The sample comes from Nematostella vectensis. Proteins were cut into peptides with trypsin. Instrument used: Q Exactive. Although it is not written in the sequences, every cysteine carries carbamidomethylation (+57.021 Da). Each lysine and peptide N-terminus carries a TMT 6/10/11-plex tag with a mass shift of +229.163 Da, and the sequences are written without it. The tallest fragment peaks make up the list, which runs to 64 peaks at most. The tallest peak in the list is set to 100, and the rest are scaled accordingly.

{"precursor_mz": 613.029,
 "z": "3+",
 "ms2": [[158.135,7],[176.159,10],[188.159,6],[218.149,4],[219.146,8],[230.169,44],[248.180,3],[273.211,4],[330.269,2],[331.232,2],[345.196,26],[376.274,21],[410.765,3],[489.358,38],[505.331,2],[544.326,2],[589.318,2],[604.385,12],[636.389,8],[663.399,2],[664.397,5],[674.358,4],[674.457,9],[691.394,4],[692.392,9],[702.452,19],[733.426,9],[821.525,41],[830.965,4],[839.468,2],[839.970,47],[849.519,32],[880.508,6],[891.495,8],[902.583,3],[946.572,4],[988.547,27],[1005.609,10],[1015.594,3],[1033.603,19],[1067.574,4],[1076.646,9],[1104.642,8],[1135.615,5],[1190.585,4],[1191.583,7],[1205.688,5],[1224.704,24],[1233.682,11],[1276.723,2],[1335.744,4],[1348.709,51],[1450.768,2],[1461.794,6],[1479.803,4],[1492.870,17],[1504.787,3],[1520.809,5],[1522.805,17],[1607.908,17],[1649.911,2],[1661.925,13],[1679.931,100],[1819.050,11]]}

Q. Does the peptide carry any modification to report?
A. No reportable modification.

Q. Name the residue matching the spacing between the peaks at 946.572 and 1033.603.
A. Delta = 87.031; match: serine (S) (residue mass 87.032).

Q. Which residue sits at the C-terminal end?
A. K, that is, lysine.

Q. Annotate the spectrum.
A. 230.169 -> cleaved tag, 345.196 -> b1, 376.274 -> y1, 489.358 -> y2, 505.331 -> int. KF, 604.385 -> y3, 674.457 -> a2, 702.452 -> b2, 733.426 -> y4, 821.525 -> a3, 849.519 -> b3, 891.495 -> y6, 946.572 -> b4, 988.547 -> y7, 1005.609 -> a5, 1015.594 -> b5-H2O, 1033.603 -> b5, 1076.646 -> a6, 1104.642 -> b6, 1135.615 -> y8, 1205.688 -> a7, 1233.682 -> b7, 1348.709 -> b8, 1461.794 -> b9, 1492.870 -> y9

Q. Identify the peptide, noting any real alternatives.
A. {"DKFPSAEDLK": 0.99}

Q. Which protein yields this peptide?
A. VWFA domain-containing protein (NEMVEDRAFT_v1g207953, A7S7E3), residues 4490 to 4499.